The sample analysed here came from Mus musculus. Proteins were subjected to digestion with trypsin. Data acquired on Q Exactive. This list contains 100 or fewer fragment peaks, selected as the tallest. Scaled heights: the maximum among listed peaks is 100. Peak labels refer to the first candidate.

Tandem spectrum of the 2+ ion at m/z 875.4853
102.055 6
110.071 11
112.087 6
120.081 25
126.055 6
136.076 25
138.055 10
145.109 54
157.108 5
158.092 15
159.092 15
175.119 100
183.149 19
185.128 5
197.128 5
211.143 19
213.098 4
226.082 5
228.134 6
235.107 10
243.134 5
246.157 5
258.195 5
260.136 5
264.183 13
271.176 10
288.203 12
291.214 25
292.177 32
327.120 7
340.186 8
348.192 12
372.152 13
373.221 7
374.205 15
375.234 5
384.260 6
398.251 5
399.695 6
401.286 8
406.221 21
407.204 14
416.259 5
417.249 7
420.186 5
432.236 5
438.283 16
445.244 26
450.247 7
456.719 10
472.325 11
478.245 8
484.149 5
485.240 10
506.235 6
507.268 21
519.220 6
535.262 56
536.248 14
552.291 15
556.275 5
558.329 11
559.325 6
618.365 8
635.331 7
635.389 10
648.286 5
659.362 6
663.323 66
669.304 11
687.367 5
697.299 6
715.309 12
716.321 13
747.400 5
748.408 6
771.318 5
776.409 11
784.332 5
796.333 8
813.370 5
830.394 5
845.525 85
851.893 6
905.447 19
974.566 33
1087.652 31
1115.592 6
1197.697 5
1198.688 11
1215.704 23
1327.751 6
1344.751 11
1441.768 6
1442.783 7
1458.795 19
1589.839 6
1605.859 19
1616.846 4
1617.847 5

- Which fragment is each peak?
  y1 +R 175.119
y2 +L 288.203
y3 +L 401.286
y4 +A 472.325
y5 +Y 635.389
y7 +PI 845.525
y8 +E 974.566
y9 +I 1087.652
y10 +Q 1215.704
y11 +E 1344.751
y12 +N 1458.795
b1 +(itraq4)-F 292.177
b2 +N 406.221
b3 +E 535.262
b4 +Q 663.323
b5 +I 776.409
b6 +E 905.447
b8 +PI 1115.592
y1-18 157.108
y1-17 158.092
y2-17 271.176
y3-17 384.260
y5-17 618.365
y10-18 1197.697
y10-17 1198.688
y12-17 1441.768
a1 264.183
a3 507.268
a4 635.331
a5 748.408
internal PI-28 183.149
internal AL 185.128
internal PI 211.143
internal YA 235.107
internal IE 243.134
internal IEP 340.186
internal IYA 348.192
internal NEQ 372.152
internal PIY 374.205
internal PIYA 445.244
internal PIYAL 558.329
E immonium 102.055
R-17 immonium 112.087
F immonium 120.081
Y immonium 136.076
intact tag 145.109
y12-17 13C 1442.783

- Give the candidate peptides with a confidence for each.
  1) (itraq4)-FNEQIEPIYALLR (prob. 99%)

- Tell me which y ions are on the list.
  y1, y2, y3, y4, y5, y7, y8, y9, y10, y11 and y12.